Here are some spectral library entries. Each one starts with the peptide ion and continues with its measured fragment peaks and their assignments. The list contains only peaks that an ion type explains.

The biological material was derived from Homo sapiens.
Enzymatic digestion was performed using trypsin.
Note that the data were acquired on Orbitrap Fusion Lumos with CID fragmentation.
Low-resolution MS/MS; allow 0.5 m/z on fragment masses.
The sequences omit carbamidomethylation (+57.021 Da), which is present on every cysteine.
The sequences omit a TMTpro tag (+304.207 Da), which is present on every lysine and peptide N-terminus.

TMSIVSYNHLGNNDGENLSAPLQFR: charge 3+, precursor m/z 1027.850
660.4	92	y5
661.4	21	y5 isotope
669.6	71	b9++
726.1	43	b10++
731.5	37	y6
732.4	15	y6 isotope
754.6	19	b11++
811.7	29	b12++
818.5	42	y7
819.4	15	y7 isotope
836.5	26	b5
837.6	13	b5 isotope
868.7	31	b13++
923.7	16	b6
926.1	100	b14++
941.8	22	y17++
998.6	14	y18++
1019.3	28	b16++
1045.6	14	y9
1076.3	22	b17++
1133.0	27	b18++
1167.3	23	b19-H2O++
1176.1	19	b19++
1200.7	30	b8
1201.6	17	b8 isotope
1211.5	18	b20++
1231.6	51	y11
1232.7	28	y11 isotope
1317.0	16	b22++
1338.7	12	y24++
1454.4	19	b24++
1631.7	36	y15
1632.7	31	y15 isotope
Confidence in the match: high, 99%